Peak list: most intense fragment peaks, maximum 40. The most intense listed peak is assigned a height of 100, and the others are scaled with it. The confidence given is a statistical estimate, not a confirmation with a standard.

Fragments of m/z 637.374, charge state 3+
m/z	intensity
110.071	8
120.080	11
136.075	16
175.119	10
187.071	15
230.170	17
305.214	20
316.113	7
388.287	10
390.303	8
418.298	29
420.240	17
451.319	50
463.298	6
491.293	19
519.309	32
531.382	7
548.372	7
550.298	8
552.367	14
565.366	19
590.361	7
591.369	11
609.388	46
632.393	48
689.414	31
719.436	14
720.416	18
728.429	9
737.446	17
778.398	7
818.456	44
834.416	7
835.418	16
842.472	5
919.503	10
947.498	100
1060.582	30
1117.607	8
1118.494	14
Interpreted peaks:
m/z 451.319: y1
m/z 552.367: y2
m/z 609.388: y3
m/z 737.446: y4
m/z 420.240: b1
m/z 519.309: b2
m/z 632.393: b3
m/z 689.414: b4
m/z 818.456: b5
m/z 947.498: b6
m/z 1060.582: b7
m/z 719.436: y4-H2O
m/z 720.416: y4-NH3
m/z 919.503: a6
m/z 187.071: internal GE
m/z 316.113: internal GEE
m/z 305.214: whole tag
Top hit: (+304.21)-DVIGEELIQGTK(+304.21)
Estimated confidence: 0.99
Modifications: a TMTpro tag on the N-terminus and a TMTpro tag on K12
Monoisotopic mass: 1909.1017 Da
Share of listed intensity explained: 66%
Bond coverage: 11 of 11
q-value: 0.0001
Source protein: Mediator of DNA damage checkpoint protein 1 (Mdc1, Q5PSV9)
Protein positions: 802-813
Protein's organism: Mus musculus
Measured neutral mass: 1909.100 Da
Order taken from the database: none

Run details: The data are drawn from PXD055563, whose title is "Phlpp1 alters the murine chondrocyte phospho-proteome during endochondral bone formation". The sample was sourced from Mus musculus. Sample conditions: material: chondrocytes; extract: total protein (unenriched); fraction: 11. Digested with trypsin. The instrument in this experiment was Orbitrap Fusion Lumos.